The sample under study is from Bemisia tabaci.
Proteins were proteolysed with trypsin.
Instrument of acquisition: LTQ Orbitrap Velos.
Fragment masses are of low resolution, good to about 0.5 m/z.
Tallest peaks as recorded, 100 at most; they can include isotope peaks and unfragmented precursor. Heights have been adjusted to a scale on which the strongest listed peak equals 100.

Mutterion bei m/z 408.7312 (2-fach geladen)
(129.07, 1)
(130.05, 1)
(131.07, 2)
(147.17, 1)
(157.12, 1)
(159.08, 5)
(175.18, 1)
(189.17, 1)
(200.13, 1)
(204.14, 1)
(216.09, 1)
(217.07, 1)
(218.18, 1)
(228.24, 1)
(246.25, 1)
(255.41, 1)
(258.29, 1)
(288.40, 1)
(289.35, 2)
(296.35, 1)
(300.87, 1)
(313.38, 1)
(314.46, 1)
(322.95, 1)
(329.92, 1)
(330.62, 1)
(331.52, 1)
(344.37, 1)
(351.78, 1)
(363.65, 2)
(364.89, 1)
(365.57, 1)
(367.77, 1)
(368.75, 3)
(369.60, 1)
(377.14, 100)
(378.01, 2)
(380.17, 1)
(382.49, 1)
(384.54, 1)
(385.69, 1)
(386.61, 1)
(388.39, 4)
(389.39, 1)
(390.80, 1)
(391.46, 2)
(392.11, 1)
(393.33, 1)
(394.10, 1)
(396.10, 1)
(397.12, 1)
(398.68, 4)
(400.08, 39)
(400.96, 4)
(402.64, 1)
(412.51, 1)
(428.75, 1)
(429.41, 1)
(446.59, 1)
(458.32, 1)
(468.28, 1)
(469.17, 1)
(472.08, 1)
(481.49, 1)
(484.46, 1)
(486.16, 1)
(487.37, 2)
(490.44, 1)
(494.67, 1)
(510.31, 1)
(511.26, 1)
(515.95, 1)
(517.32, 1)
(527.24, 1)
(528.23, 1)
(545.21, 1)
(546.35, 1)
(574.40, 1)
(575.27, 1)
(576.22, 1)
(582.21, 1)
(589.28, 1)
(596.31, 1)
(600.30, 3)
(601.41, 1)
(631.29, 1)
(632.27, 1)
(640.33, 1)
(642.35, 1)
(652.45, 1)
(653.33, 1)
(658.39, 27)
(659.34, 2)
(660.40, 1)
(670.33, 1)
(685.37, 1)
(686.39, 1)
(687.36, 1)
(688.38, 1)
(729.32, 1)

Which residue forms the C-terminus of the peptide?
Residue: lysine (K).

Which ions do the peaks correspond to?
precursor-H2O 2+ 400.08
y7 658.39
b2 159.08
y4 388.39
a2 131.07
y3 289.35
y5 487.37
y7 isotope 659.34
y4 isotope 389.39

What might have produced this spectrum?
SAGNVVAAK
Reliability: 0.99

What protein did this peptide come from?
dihydropyrimidinase (BEMITA_LOCUS10538, A0A9P0AHJ5), residues 263 to 271.

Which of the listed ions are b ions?
b2.